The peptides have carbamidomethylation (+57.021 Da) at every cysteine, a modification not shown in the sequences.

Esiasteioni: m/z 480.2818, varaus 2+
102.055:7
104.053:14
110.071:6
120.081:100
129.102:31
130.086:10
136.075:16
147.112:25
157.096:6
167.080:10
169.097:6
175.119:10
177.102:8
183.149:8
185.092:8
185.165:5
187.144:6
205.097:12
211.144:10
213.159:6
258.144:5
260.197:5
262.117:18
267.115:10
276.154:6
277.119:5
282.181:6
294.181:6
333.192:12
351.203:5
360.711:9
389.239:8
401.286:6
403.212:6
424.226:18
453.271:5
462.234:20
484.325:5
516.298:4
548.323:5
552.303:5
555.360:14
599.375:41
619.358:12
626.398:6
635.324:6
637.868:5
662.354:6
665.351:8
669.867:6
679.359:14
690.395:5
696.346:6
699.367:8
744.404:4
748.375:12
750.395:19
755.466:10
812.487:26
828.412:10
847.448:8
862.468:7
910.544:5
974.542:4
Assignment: FGGVPLIEK, fairly high, 90%; alternatively FGGVPILEK, very low, 10%
I/L variants: identical fragment masses.
PTMs: none; Monoisotopic mass: 958.5488 Da; Measured neutral mass: 958.549 Da
Fragment assignments (best match):
102.055:7 (immonium E)
104.053:14 (none)
110.071:6 (none)
120.081:100 (immonium F)
129.102:31 (y1-H2O+)
130.086:10 (y1-NH3+)
136.075:16 (none)
147.112:25 (y1+)
157.096:6 (none)
167.080:10 (none)
169.097:6 (none)
175.119:10 (none)
177.102:8 (a2+)
183.149:8 (none)
185.092:8 (none)
185.165:5 (none)
187.144:6 (none)
205.097:12 (b2+)
211.144:10 (none)
213.159:6 (none)
258.144:5 (y2-H2O+)
260.197:5 (none)
262.117:18 (b3+)
267.115:10 (none)
276.154:6 (y2+)
277.119:5 (none)
282.181:6 (none)
294.181:6 (none)
333.192:12 (none)
351.203:5 (none)
360.711:9 (none)
389.239:8 (y3+)
401.286:6 (none)
403.212:6 (none)
424.226:18 (none)
453.271:5 (internal PLIE)
462.234:20 (none)
484.325:5 (none)
516.298:4 (none)
548.323:5 (none)
552.303:5 (none)
555.360:14 (none)
599.375:41 (y5+)
619.358:12 (none)
626.398:6 (none)
635.324:6 (none)
637.868:5 (none)
662.354:6 (none)
665.351:8 (none)
669.867:6 (none)
679.359:14 (none)
690.395:5 (none)
696.346:6 (none)
699.367:8 (none)
744.404:4 (none)
748.375:12 (none)
750.395:19 (none)
755.466:10 (y7+)
812.487:26 (y8+)
828.412:10 (none)
847.448:8 (none)
862.468:7 (none)
910.544:5 (none)
974.542:4 (none)
Probably co-isolated: VGIGHGNLAAM[Oxidation]LLR [z=3] - b2+ 157.096, y1+ 175.119, y3+ 401.286, y4+ 548.323, y5+ 619.358, b7+ 635.324, y6+ 690.395, y9+ 974.542

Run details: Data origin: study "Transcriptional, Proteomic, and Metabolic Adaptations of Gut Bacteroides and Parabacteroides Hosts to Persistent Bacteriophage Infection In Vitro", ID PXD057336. Protein digestion was performed with trypsin. Instrument: Orbitrap Exploris 480, HCD.